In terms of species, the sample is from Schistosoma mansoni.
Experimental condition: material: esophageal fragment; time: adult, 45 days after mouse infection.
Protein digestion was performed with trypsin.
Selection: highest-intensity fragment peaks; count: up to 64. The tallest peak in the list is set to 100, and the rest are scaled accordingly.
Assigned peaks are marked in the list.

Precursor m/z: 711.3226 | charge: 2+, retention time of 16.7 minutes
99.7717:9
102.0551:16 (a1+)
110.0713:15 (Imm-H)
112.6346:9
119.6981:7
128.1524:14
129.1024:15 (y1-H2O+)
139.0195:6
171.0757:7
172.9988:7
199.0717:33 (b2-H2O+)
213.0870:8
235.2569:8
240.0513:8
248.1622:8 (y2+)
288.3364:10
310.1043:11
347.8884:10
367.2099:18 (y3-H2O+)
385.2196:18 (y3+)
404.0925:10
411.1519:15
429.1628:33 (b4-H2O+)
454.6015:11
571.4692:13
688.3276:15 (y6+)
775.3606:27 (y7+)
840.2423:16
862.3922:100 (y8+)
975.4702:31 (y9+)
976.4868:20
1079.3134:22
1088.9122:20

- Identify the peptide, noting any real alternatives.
  1) ESETLSSTSDHTK (99%)

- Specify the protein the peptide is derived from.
  C2H2-type domain-containing protein (A0A3Q0KK93), residues 175 to 187.

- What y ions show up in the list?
  y2, y3, y6, y7, y8 and y9.

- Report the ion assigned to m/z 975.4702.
  m/z 975.4702 represents y9+, namely the last 9 residues (LSSTSDHTK), charge 1+.

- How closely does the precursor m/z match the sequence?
  The expected m/z is 711.3232, making the error -0.8 ppm.